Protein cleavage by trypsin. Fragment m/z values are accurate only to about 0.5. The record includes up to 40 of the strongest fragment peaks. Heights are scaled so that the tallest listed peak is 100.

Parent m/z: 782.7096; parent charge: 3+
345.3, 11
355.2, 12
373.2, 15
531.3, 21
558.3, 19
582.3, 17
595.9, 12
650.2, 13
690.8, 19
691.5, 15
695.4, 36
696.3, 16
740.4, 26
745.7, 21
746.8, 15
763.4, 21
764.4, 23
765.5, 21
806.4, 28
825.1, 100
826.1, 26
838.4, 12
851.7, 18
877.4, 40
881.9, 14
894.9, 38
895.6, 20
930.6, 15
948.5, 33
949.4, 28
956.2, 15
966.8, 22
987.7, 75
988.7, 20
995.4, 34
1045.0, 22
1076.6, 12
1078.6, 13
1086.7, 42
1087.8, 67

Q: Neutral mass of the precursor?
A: M = (m/z − 1.00728) × 3 = 2345.107 Da.

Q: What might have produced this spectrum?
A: [+43.0058]-ESLNASIVDAINQAADC[+57.0215]WGIR
Estimated probability: 85%

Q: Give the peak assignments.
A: {"345.3": "y3", "355.2": "b3-H2O", "373.2": "b3", "531.3": "y4", "558.3": "b5", "595.9": "y10 2+", "740.4": "b7-H2O", "745.7": "y13 2+", "806.4": "y6", "851.7": "y15 2+", "877.4": "y7", "894.9": "y16 2+", "930.6": "y17 2+", "948.5": "y8", "987.7": "y18 2+", "1076.6": "y9", "1086.7": "b20 2+", "1087.8": "y20 2+"}

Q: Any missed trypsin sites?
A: No site was missed.

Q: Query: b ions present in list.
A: b3, b5 and b20.

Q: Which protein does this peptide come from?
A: Stomatin-like protein 2, mitochondrial (STOML2, Q9UJZ1, Homo sapiens), residues 151 to 171.